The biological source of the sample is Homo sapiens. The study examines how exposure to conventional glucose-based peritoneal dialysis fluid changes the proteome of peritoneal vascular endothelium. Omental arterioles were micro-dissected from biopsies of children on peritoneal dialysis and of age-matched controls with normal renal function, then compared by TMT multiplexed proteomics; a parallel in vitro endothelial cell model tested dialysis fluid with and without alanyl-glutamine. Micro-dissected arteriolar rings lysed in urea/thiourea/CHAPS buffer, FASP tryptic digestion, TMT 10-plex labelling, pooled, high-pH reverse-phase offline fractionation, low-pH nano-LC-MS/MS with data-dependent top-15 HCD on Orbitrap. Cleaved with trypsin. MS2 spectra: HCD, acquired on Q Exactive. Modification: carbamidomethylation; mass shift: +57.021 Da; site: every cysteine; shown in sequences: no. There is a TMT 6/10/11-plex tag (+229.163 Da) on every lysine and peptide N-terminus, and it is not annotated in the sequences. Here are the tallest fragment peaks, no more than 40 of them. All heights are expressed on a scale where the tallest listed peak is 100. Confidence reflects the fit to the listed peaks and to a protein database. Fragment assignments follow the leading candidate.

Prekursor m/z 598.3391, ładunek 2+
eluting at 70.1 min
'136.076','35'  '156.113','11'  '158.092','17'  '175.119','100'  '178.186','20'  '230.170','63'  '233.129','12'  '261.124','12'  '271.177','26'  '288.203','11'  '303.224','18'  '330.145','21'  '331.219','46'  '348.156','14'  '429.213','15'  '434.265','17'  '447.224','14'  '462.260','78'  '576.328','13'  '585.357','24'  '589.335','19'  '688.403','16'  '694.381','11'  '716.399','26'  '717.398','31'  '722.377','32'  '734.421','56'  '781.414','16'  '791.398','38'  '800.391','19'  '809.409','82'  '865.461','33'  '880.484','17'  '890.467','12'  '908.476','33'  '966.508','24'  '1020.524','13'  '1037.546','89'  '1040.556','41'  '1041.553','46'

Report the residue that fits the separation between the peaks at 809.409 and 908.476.
Measured gap 99.067 versus residue mass 99.068: a match to valine (V).

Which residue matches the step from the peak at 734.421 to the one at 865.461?
For a gap of 131.040, the match is methionine (M), with residue mass 131.040.

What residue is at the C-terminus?
R (arginine).

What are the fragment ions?
175.119 → y1
288.203 → y2
734.421 → y6
865.461 → y7
331.219 → b1
462.260 → b2
722.377 → b4
809.409 → b5
908.476 → b6
158.092 → y1-NH3
271.177 → y2-NH3
717.398 → y6-NH3
791.398 → b5-H2O
890.467 → b6-H2O
303.224 → a1
434.265 → a2
694.381 → a4
781.414 → a5
880.484 → a6
589.335 → precursor-H2O²⁺
233.129 → int(PY-CO)
261.124 → int(PY)
330.145 → int(PYS-H2O)
348.156 → int(PYS)
447.224 → int(PYSV)
136.076 → imm. Y
230.170 → whole tag

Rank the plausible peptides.
* TMPYSVIR (confidence 0.99)

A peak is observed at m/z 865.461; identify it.
Peak m/z 865.461 -> y7: the last 7 residues (MPYSVIR), charge 1+.

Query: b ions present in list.
b1, b2, b4, b5 and b6.